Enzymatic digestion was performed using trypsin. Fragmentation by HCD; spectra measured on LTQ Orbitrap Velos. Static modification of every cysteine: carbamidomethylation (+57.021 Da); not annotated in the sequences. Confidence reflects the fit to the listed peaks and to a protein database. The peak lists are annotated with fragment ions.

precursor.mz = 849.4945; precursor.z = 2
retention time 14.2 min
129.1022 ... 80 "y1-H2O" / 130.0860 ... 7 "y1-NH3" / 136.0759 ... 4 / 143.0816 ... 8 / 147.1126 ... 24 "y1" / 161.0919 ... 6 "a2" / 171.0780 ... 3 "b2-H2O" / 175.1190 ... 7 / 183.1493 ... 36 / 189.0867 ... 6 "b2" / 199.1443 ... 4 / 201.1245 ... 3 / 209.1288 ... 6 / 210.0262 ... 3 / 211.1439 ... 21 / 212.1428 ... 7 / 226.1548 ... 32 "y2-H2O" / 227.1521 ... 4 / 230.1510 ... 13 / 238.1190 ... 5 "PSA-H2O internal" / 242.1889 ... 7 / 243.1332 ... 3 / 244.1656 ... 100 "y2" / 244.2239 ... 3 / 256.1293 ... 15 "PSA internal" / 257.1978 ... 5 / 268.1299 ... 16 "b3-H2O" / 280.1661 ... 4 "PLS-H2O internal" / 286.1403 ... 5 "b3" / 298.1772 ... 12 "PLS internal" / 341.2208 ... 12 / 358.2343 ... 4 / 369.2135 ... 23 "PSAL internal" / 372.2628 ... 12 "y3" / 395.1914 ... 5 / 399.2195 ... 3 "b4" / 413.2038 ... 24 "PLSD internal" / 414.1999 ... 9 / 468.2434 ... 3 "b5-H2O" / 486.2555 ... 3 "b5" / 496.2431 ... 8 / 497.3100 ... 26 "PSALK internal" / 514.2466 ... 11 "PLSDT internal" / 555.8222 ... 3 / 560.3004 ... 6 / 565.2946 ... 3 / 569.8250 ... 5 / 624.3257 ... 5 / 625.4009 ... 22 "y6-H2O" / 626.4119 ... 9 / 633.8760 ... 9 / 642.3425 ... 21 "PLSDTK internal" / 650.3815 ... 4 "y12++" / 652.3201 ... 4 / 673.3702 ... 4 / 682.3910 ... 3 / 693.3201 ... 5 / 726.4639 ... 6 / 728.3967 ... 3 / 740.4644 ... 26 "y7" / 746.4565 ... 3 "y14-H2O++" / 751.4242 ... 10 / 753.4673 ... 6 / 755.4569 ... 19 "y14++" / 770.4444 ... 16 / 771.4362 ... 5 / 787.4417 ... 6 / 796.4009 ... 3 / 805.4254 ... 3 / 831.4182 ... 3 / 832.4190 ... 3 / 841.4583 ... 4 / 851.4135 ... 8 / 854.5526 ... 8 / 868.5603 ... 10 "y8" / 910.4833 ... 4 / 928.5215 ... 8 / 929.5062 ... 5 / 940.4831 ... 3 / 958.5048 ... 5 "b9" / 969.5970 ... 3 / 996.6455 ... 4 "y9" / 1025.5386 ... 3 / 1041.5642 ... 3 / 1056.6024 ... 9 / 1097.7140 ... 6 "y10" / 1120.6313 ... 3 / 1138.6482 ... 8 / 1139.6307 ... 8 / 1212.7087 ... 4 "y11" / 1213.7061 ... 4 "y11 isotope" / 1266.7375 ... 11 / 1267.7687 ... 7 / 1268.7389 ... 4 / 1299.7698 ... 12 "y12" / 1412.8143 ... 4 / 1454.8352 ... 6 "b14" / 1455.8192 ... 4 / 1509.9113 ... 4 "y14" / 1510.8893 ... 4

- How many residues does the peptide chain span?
  Peptide length = 16 residues.

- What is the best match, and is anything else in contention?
  STPLSDTKKPSALKPK
Confidence: 99%
Runners-up: none

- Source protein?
  Microtubule-associated protein 1B (Map1b, P14873), residues 740 to 755.

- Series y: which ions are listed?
  y1, y2, y3, y7, y8, y9, y10, y11, y12 and y14.

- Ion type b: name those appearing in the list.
  b2, b3, b4, b5, b9 and b14.